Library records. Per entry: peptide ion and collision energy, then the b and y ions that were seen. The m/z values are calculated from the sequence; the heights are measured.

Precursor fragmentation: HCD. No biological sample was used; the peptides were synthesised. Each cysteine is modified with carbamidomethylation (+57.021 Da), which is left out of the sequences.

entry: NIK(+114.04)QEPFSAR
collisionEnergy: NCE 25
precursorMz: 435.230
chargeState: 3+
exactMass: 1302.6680
peak_list:
  - [577.31, 100, "y5"]
  - [289.16, 49, "y5(2+)"]
  - [333.19, 34, "y3"]
  - [538.78, 33, "y8(2+)"]
  - [480.26, 32, "y4"]
  - [706.35, 13, "y6"]
  - [228.13, 10, "b2"]
  - [529.77, 10, "b8(2+)"]
  - [470.27, 8, "b3"]
  - [595.32, 8, "y9(2+)"]
  - [175.12, 7, "y1"]
  - [598.33, 7, "b4"]
  - [834.41, 5, "y7"]
  - [727.37, 4, "b5"]

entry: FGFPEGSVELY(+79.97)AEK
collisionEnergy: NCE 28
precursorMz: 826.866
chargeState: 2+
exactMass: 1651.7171
peak_list:
  - [651.29, 100, "y11(2+)"]
  - [1301.57, 31, "y11"]
  - [1075.47, 26, "y9"]
  - [724.82, 18, "y12(2+)"]
  - [205.10, 8, "b2"]
  - [590.22, 8, "y4"]
  - [931.42, 8, "y7"]
  - [703.31, 7, "y5"]
  - [832.35, 7, "y6"]
  - [1204.51, 7, "y10"]
  - [147.11, 6, "y1"]
  - [347.19, 3, "y3"]
  - [352.17, 3, "b3"]
  - [1018.45, 3, "y8"]

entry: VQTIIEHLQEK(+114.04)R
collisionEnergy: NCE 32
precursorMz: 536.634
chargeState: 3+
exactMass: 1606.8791
peak_list:
  - [690.88, 100, "y10(2+)"]
  - [583.82, 50, "y8(2+)"]
  - [674.36, 36, "y4"]
  - [787.44, 36, "y5"]
  - [462.75, 32, "y6(2+)"]
  - [228.13, 31, "b2"]
  - [924.50, 30, "y6"]
  - [1053.54, 25, "y7"]
  - [640.36, 24, "y9(2+)"]
  - [527.28, 19, "y7(2+)"]
  - [417.26, 16, "y2"]
  - [1166.63, 14, "y8"]
  - [546.30, 12, "y3"]
  - [754.91, 8, "y11(2+)"]
  - [175.12, 5, "y1"]
  - [329.18, 5, "b3"]
  - [394.22, 1, "y5(2+)"]
  - [1279.71, 1, "y9"]

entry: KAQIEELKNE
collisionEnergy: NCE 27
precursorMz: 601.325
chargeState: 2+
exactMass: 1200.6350
peak_list:
  - [527.80, 100, "b9(2+)"]
  - [1073.55, 100, "y9"]
  - [812.45, 97, "b7"]
  - [940.55, 97, "b8"]
  - [148.06, 94, "y1"]
  - [262.10, 79, "y2"]
  - [699.37, 48, "b6"]
  - [390.20, 36, "y3"]
  - [761.37, 33, "y6"]
  - [441.28, 24, "b4"]
  - [503.28, 21, "y4"]
  - [874.45, 21, "y7"]
  - [200.14, 18, "b2"]
  - [470.78, 18, "b8(2+)"]
  - [570.32, 18, "b5"]
  - [328.20, 15, "b3"]
  - [1002.51, 15, "y8"]
  - [381.19, 9, "y6(2+)"]
  - [501.76, 9, "y8(2+)"]

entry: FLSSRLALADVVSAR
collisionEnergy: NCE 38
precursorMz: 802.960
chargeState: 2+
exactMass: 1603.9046
peak_list:
  - [1074.59, 100, "b10"]
  - [531.32, 88, "y5"]
  - [175.12, 75, "y1"]
  - [901.51, 36, "y9"]
  - [1014.59, 36, "y10"]
  - [261.16, 23, "b2"]
  - [717.39, 23, "y7"]
  - [830.47, 23, "y8"]
  - [1173.66, 17, "b11"]
  - [591.32, 13, "b5"]
  - [646.35, 12, "y6"]
  - [333.19, 10, "y3"]
  - [1272.73, 9, "b12"]
  - [246.16, 7, "y2"]
  - [359.20, 7, "y7(2+)"]
  - [432.26, 7, "y4"]
  - [537.80, 7, "b10(2+)"]
  - [959.57, 7, "b9"]
  - [348.19, 6, "b3"]
  - [775.45, 6, "b7"]
  - [672.88, 5, "y13(2+)"]
  - [1430.80, 5, "b14"]
  - [729.43, 4, "y14(2+)"]
  - [1359.76, 4, "b13"]

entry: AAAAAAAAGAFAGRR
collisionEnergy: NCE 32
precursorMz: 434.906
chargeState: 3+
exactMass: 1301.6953
peak_list:
  - [580.82, 100, "y13(2+)"]
  - [509.78, 91, "y11(2+)"]
  - [545.30, 73, "y12(2+)"]
  - [143.08, 66, "b2"]
  - [474.26, 58, "y10(2+)"]
  - [214.12, 54, "b3"]
  - [438.74, 34, "y9(2+)"]
  - [285.16, 24, "b4"]
  - [616.34, 16, "y14(2+)"]
  - [403.23, 15, "y8(2+)"]
  - [175.12, 14, "y1"]
  - [356.19, 9, "b5"]
  - [367.71, 9, "y7(2+)"]
  - [734.41, 9, "y7"]
  - [805.44, 8, "y8"]
  - [876.48, 5, "y9"]
  - [606.35, 4, "y5"]
  - [459.28, 3, "y4"]
  - [947.52, 3, "y10"]
  - [303.68, 2, "y5(2+)"]
  - [388.24, 2, "y3"]
  - [427.23, 2, "b6"]
  - [677.38, 2, "y6"]
  - [339.20, 1, "y6(2+)"]

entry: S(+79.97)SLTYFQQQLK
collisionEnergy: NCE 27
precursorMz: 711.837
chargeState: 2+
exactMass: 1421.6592
peak_list:
  - [1055.55, 100, "y8"]
  - [954.50, 58, "y7"]
  - [791.44, 55, "y6"]
  - [644.37, 19, "y5"]
  - [368.12, 18, "b3"]
  - [147.11, 12, "y1"]
  - [516.31, 9, "y4"]
  - [260.20, 7, "y2"]
  - [388.26, 7, "y3"]
  - [528.28, 6, "y8(2+)"]
  - [255.04, 5, "b2"]
  - [469.17, 5, "b4"]
  - [477.76, 2, "y7(2+)"]
  - [584.82, 2, "y9(2+)"]
  - [1168.64, 2, "y9"]

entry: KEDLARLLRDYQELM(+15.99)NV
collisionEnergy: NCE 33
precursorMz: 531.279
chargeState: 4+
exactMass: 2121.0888
peak_list:
  - [544.29, 100, "b13(3+)"]
  - [581.98, 73, "b14(3+)"]
  - [815.93, 53, "b13(2+)"]
  - [631.00, 37, "b15(3+)"]
  - [872.47, 27, "b14(2+)"]
  - [486.26, 15, "b4"]
  - [118.09, 14, "y1"]
  - [501.28, 14, "b12(3+)"]
  - [232.13, 13, "y2"]
  - [605.85, 9, "b10(2+)"]
  - [669.01, 9, "b16(3+)"]
  - [945.99, 7, "b15(2+)"]
  - [751.41, 6, "b12(2+)"]
  - [687.38, 4, "b11(2+)"]
  - [373.17, 2, "b3"]
  - [379.16, 1, "y3"]
  - [458.59, 1, "b11(3+)"]

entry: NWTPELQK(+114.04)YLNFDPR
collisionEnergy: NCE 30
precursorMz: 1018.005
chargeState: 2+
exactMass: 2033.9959
peak_list:
  - [272.17, 100, "y2"]
  - [301.13, 30, "b2"]
  - [817.42, 21, "y12(2+)"]
  - [1633.83, 18, "y12"]
  - [402.18, 13, "b3"]
  - [648.31, 8, "y5"]
  - [867.94, 8, "y13(2+)"]
  - [924.46, 8, "y7"]
  - [1166.60, 7, "y8"]
  - [1294.65, 6, "y9"]
  - [761.39, 5, "y6"]
  - [1407.74, 4, "y10"]
  - [175.12, 3, "y1"]
  - [387.20, 2, "y3"]
  - [534.27, 2, "y4"]
  - [704.37, 2, "y10(2+)"]
  - [960.98, 2, "y14(2+)"]
  - [1734.88, 2, "y13"]
  - [1111.55, 1, "b8"]
  - [1536.78, 1, "y11"]

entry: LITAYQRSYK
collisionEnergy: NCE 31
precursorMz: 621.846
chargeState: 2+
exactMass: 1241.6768
peak_list:
  - [1016.52, 100, "y8"]
  - [508.76, 44, "y8(2+)"]
  - [844.43, 28, "y6"]
  - [915.47, 28, "y7"]
  - [227.18, 24, "b2"]
  - [565.30, 16, "y9(2+)"]
  - [681.37, 12, "y5"]
  - [328.22, 8, "b3"]
  - [147.11, 7, "y1"]
  - [422.72, 5, "y6(2+)"]
  - [458.24, 5, "y7(2+)"]
  - [1096.58, 5, "b9"]
  - [1129.60, 4, "y9"]
  - [553.31, 3, "y4"]
  - [310.18, 2, "y2"]
  - [399.26, 2, "b4"]

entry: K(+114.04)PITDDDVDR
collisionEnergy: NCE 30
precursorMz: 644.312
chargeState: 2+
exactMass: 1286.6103
peak_list:
  - [1045.48, 100, "y9"]
  - [835.34, 66, "y7"]
  - [948.43, 50, "y8"]
  - [453.28, 41, "b3"]
  - [523.24, 28, "y9(2+)"]
  - [340.20, 21, "b2"]
  - [175.12, 20, "y1"]
  - [734.30, 17, "y6"]
  - [389.21, 16, "y3"]
  - [619.27, 14, "y5"]
  - [504.24, 11, "y4"]
  - [899.41, 7, "b7"]
  - [1113.51, 7, "b9"]
  - [554.33, 6, "b4"]
  - [669.36, 4, "b5"]
  - [784.38, 4, "b6"]
  - [290.15, 3, "y2"]
  - [998.48, 2, "b8"]

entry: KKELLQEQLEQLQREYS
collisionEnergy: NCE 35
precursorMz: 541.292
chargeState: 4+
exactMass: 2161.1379
peak_list:
  - [682.32, 100, "y5"]
  - [795.40, 66, "y6"]
  - [499.29, 60, "b8(2+)"]
  - [620.35, 49, "b10(2+)"]
  - [106.05, 46, "y1"]
  - [555.83, 38, "b9(2+)"]
  - [129.10, 35, "b2(2+)"]
  - [554.26, 32, "y4"]
  - [923.46, 23, "y7"]
  - [684.38, 20, "b11(2+)"]
  - [612.41, 17, "b5"]
  - [869.51, 17, "b7"]
  - [435.26, 15, "b7(2+)"]
  - [997.57, 15, "b8"]
  - [740.47, 13, "b6"]
  - [947.52, 11, "b15(2+)"]
  - [269.11, 9, "y2"]
  - [370.74, 7, "b6(2+)"]
  - [398.20, 6, "y6(2+)"]
  - [1110.65, 6, "b9"]
  - [257.20, 5, "b2"]
  - [589.00, 4, "b14(3+)"]
  - [1239.69, 3, "b10"]

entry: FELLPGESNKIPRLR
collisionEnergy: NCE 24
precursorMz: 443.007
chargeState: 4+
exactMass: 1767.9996
peak_list:
  - [422.91, 100, "y11(3+)"]
  - [633.87, 50, "y11(2+)"]
  - [277.12, 22, "b2"]
  - [498.30, 21, "y13(3+)"]
  - [460.61, 19, "y12(3+)"]
  - [541.32, 7, "y14(3+)"]
  - [585.34, 7, "y10(2+)"]
  - [390.20, 6, "b3"]
  - [492.31, 5, "y8(2+)"]
  - [328.54, 2, "y8(3+)"]
  - [503.29, 2, "b4"]
  - [556.83, 2, "y9(2+)"]
  - [690.41, 2, "y12(2+)"]
  - [448.79, 1, "y7(2+)"]